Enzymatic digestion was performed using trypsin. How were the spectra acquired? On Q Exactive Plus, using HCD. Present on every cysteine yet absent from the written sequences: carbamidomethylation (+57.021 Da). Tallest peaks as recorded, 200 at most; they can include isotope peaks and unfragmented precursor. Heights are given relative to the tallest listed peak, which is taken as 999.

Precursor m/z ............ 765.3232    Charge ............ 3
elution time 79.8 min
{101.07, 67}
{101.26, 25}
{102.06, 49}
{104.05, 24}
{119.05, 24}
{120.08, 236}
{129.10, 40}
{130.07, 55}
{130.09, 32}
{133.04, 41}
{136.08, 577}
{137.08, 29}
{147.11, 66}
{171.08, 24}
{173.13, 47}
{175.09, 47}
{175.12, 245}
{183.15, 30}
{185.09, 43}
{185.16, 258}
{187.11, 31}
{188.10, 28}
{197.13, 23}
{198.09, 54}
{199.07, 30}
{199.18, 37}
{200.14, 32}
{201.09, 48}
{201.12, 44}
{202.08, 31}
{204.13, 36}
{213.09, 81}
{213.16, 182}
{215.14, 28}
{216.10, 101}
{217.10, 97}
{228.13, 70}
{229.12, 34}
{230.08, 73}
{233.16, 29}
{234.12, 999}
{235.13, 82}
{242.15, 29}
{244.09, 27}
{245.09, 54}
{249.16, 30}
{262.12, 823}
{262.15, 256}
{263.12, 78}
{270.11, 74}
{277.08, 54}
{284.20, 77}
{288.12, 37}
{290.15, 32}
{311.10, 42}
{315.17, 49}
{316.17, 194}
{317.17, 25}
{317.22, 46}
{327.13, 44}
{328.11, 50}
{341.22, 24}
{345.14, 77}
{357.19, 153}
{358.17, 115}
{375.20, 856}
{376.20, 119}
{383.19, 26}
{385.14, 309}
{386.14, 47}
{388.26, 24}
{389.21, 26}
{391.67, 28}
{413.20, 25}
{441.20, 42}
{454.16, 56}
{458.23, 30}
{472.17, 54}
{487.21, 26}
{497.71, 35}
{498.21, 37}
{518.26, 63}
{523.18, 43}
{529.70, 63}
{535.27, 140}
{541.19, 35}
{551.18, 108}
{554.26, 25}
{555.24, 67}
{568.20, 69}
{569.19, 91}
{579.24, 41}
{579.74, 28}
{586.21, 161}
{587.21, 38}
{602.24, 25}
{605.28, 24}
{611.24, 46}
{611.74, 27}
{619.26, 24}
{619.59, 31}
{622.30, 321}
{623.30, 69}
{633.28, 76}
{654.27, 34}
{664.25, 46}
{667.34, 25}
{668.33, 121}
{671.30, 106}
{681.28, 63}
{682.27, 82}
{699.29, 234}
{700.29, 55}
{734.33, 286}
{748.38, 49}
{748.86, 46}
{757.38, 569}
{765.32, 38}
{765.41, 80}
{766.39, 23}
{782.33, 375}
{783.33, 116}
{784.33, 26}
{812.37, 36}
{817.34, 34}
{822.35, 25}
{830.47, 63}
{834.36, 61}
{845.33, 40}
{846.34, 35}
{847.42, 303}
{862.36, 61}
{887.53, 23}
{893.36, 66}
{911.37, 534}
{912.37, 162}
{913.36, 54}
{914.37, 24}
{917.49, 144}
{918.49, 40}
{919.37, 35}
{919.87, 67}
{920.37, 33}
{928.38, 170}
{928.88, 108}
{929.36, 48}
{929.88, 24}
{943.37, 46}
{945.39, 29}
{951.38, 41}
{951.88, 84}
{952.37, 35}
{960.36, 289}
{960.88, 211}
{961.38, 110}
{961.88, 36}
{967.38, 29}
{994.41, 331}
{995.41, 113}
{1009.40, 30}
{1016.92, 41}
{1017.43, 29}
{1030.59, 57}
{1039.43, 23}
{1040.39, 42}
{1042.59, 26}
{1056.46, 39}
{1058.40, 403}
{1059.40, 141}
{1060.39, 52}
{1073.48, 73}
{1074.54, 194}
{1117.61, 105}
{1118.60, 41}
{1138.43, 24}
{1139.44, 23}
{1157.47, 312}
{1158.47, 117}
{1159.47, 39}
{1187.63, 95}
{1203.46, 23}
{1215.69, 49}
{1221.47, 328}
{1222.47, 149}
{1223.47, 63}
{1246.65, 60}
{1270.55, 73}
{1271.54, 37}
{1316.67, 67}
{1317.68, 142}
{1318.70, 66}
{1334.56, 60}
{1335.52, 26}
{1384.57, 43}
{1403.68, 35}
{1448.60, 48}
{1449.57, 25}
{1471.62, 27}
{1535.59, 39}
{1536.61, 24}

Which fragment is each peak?
234.12 -> a2, 375.20 -> b3, 262.12 -> b2, 136.08 -> Y immonium, 911.37 -> y7, 1058.40 -> y8, 782.33 -> y6, 994.41 -> y8-CH4SO, 1221.47 -> y9, 622.30 -> y5, 1157.47 -> y9-CH4SO, 385.14 -> internal-PDGD, 262.15 -> y2, 175.12 -> y1, 120.08 -> F immonium, 912.37 -> y7 M+1, 586.21 -> internal-PDGDSN, 357.19 -> b3-H2O, 1222.47 -> y9 M+1, 1059.40 -> y8 M+1, 535.27 -> y4, 376.20 -> b3 M+1, 1158.47 -> y9-CH4SO M+1, 783.33 -> y6 M+1, 358.17 -> b3-NH3, 995.41 -> y8-CH4SO M+1, 951.88 -> y16-NH3(2+), 235.13 -> a2 M+1, 213.09 -> internal-PD, 263.12 -> b2 M+1, 270.11 -> internal-PDG, 1270.55 -> y10-CH4SO, 1073.48 -> b10, 228.13 -> internal-NL, 623.30 -> y5 M+1, 893.36 -> y7-H2O, 529.70 -> y8(2+), 1223.47 -> y9 M+2, 1334.56 -> y10, 245.09 -> b2-NH3, 277.08 -> internal-M(+15.99)E, 472.17 -> internal-PDGDS, 315.17 -> internal-SNL, 102.06 -> E immonium, 1448.60 -> y11, 386.14 -> internal-PDGD M+1, 173.13 -> internal-LS-CO, 611.24 -> y9(2+), 201.12 -> internal-LS, 185.09 -> internal-PD-CO, 1040.39 -> y8-H2O, 311.10 -> internal-YM(+15.99), 579.24 -> y9-CH4SO(2+), 1016.92 -> y17(2+), 133.04 -> C(cam) immonium, 951.38 -> y16-H2O(2+), 845.33 -> y14-H2O(2+), 1159.47 -> y9-CH4SO M+2, 1056.46 -> b10-NH3, 765.32 -> parent(3+), 498.21 -> y8-CH4SO(2+) M+1, 497.71 -> y8-CH4SO(2+), 952.37 -> y16-NH3(2+) M+1, 200.14 -> internal-NL-CO, 202.08 -> internal-SN, 1017.43 -> y17(2+) M+1, 137.08 -> Y immonium M+1, 391.67 -> y6(2+), 579.74 -> y9-CH4SO(2+) M+1, 611.74 -> y9(2+) M+1, 1471.62 -> y12-CH4SO, 383.19 -> internal-LPDG, 784.33 -> y6 M+2, 104.05 -> M immonium, 1203.46 -> y9-H2O

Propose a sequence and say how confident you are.
NFLPDGDSNLYM(+15.99)ECSCLSR
Est. probability: 99%

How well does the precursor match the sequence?
That is an error of +1.2 ppm, since the calculated m/z is 765.3223.

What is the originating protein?
Uncharacterized protein (Mp_3g13500, A0AAF6B0F5), residues 75 to 93 (shared; other genes: 1).